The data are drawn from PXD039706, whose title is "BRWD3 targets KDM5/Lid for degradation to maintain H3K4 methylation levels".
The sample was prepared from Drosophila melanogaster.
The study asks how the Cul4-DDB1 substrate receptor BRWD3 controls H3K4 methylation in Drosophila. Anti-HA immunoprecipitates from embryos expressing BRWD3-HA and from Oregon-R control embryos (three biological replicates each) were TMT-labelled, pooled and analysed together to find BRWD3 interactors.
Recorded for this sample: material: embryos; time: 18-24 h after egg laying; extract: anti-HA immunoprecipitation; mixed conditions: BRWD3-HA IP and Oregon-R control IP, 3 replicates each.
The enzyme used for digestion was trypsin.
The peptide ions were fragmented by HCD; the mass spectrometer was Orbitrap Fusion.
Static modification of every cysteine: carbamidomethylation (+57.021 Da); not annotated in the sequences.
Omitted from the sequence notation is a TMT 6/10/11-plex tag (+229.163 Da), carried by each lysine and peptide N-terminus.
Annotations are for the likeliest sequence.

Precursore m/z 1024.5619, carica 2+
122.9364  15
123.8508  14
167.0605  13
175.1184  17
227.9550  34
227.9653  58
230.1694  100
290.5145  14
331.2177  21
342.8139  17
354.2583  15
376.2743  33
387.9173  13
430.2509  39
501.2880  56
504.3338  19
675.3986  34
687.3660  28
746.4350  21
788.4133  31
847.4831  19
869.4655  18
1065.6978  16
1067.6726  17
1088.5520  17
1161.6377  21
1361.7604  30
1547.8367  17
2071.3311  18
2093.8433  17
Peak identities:
y1	376.2743
y2	504.3338
y4	675.3986
y5	746.4350
y6	847.4831
y9	1161.6377
y11	1361.7604
y12	1547.8367
b2	430.2509
b3	501.2880
b4	687.3660
b5	788.4133
b8	1088.5520
b6-H2O	869.4655
a1	331.2177
whole tag	230.1694
Assignment: EAAWTVSNITAGNQK - very high, 99%
Modifications: only the fixed ones; Elemental formula: C84[13C]8H148N22[15N]2O28; Calculated mass: 2047.1104 Da; Intensity explained: 64%; Source protein: Importin subunit alpha (Pen, P52295); Protein's organism: Drosophila melanogaster